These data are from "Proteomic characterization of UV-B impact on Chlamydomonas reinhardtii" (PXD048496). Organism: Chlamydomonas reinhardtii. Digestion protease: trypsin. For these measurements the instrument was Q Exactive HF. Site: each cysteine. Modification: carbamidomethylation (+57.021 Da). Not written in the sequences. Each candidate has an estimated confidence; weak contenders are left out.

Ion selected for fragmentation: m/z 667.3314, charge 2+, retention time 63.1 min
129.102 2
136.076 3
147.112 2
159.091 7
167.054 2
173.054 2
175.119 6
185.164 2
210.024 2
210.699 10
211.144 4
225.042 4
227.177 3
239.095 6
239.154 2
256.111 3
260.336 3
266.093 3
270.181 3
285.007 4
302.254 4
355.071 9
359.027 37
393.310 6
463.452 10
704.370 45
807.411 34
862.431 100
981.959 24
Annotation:
  175.12 y(1) +R
  704.37 y(6)
  862.43 y(8) +SA
  173.05 b(2) +GD
  159.09 Imm-W
Candidates, best first:
1. GDLWSAPFGEVR (medium)
Neutral mass: 1332.648 Da